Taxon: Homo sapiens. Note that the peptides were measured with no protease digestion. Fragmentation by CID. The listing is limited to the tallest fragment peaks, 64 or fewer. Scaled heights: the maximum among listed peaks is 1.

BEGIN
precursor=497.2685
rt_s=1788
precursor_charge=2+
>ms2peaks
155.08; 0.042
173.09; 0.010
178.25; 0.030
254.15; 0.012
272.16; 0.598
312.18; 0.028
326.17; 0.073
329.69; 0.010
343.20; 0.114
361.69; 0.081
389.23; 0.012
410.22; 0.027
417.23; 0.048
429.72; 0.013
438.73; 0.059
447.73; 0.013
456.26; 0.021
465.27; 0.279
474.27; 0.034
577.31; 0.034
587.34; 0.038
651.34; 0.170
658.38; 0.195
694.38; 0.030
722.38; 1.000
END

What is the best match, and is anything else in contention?
RM(+15.99)LPHAPGV
Probability correct: 99%
Competing matches: none close

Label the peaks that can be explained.
y3 at 272.16; y4 at 343.20; y6 at 577.31; b3 at 417.23; b5 at 651.34; b5++ at 326.17; b6 at 722.38; b6++ at 361.69; b7++ at 410.22; b8++ at 438.73; y3-H2O at 254.15; b5-CH4SO at 587.34; b6-CH4SO at 658.38; b8-H2O++ at 429.72; a3 at 389.23; a6 at 694.38; p-CH4SO++ at 465.27; int. PG at 155.08

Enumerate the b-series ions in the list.
b3, b5, b6, b7 and b8.

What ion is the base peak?
m/z 722.38, ion b6, the first 6 residues (RMLPHA), charge 1+.

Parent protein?
Histone deacetylase 1 (HDAC1, Q13547), residues 371 to 379; the same sequence is also encoded elsewhere (other genes: 1).